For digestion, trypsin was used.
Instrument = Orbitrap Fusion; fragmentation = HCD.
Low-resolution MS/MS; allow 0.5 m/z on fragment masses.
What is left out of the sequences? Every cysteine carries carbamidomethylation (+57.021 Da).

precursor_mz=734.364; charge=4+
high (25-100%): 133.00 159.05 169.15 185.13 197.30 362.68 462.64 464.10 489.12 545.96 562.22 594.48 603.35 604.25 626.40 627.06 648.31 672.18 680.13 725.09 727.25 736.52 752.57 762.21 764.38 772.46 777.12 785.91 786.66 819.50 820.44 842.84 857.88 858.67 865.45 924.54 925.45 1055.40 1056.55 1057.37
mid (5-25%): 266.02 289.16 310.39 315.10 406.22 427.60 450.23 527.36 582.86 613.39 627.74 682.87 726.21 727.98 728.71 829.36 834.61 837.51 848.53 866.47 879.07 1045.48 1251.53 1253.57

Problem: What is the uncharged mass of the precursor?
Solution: 2933.427 Da, the result of (m/z minus 1.00728) times 4.

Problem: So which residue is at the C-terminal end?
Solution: R (arginine).

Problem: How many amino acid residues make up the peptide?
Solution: 24 amino acid residues.

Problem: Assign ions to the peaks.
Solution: 289.16: y2 +NR | 604.25: y5 +DTV | 764.38: y6 +C | 924.54: y7 +C | 1055.40: y8 +M | 1251.53: y10 +PV | 626.40: y10++ | 682.87: y11++ +I | 527.36: b4 | 819.50: b6 +YE | 736.52: b12++ | 785.91: b13++ +V | 842.84: b14++ +I | 562.22: b14+++ | 594.48: b15+++ +P | 627.74: b16+++ +V | 185.13: a2 | 159.05: immonium W | 820.44: b6 M+1 | 925.45: y7 M+1 | 1056.55: y8 M+1

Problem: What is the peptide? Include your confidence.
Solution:
1) IVWKYEPKQDPSVIPVMCCDTVNR, probability 99%

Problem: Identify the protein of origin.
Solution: Putative PQQ-linked dehydrogenase (TK0001_4166, A0A2N9ATZ4), residues 112 to 135 (not unique: other genes encoding it, 2).

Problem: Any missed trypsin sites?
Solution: 2 in total, after K4 and K8.

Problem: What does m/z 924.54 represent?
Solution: What appears at m/z 924.54 is y7, namely the last 7 residues (CCDTVNR), charge 1+.

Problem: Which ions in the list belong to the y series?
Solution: y2, y5, y6, y7, y8, y10 and y11.